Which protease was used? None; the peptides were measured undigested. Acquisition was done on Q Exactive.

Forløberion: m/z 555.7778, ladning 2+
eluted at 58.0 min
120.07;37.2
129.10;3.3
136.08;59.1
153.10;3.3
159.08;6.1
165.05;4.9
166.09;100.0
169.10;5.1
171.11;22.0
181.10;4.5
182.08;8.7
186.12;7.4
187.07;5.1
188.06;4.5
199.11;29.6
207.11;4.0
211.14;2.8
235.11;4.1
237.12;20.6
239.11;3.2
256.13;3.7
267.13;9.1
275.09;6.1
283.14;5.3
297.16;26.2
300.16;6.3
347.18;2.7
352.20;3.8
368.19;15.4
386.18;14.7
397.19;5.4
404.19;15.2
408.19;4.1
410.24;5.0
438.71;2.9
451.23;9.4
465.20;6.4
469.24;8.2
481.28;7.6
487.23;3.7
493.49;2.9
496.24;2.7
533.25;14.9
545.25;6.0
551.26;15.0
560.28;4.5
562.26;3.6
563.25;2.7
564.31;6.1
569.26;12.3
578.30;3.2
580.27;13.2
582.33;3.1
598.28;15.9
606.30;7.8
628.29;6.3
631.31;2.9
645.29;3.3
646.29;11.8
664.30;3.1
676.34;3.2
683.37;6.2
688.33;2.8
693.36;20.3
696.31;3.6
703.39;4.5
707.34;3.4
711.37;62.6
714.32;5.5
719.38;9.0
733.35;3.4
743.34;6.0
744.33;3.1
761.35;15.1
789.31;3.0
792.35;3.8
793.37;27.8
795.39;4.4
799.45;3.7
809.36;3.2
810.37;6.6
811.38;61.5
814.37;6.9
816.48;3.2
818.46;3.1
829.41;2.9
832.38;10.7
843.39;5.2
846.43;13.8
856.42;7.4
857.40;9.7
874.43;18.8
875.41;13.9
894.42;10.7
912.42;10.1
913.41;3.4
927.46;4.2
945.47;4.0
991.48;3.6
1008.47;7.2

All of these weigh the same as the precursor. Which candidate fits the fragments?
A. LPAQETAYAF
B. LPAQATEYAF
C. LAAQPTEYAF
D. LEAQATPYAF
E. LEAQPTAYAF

B
b and y ions with a match: 7 for A, 9 for B, 7 for C, 6 for D and 5 for E.

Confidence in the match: 99%
Ions assigned: 166.09 y1, 237.12 y2, 211.14 b2, 410.24 b4, 481.28 b5, 582.33 b6, 711.37 b7, 874.43 b8, 945.47 b9, 564.31 b6-H2O, 693.36 b7-H2O, 856.42 b8-H2O, 857.40 b8-NH3, 927.46 b9-H2O, 683.37 a7, 846.43 a8, 297.16 internal PAQ, 368.19 internal PAQA, 469.24 internal PAQAT, 598.28 internal PAQATE, 136.08 Y immonium